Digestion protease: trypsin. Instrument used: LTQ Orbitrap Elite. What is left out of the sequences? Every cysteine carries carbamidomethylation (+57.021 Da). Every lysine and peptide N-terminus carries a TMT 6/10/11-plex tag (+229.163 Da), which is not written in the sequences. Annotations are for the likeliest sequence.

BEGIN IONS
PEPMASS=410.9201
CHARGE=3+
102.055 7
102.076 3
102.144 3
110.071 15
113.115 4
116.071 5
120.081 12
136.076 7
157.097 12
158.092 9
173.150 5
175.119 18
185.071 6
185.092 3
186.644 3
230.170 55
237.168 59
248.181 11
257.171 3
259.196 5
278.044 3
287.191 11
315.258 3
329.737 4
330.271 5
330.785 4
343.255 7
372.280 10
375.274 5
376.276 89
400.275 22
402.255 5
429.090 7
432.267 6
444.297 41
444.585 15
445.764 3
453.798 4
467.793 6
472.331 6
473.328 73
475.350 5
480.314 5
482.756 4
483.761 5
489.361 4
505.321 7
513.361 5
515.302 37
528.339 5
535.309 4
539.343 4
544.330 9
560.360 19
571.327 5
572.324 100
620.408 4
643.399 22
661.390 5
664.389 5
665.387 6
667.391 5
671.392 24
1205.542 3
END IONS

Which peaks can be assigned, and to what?
mz,ion
376.28,y1
473.33,y2
237.17,y2^2
560.36,y3
572.32,b3
671.39,b4
544.33,a3
643.40,a4
157.10,internal SP-CO
185.09,internal SP
230.17,whole tag

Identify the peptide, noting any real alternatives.
DQVVSPK (probable)

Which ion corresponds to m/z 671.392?
m/z 671.392 is due to b4, that is, the first 4 residues (DQVV), charge 1+.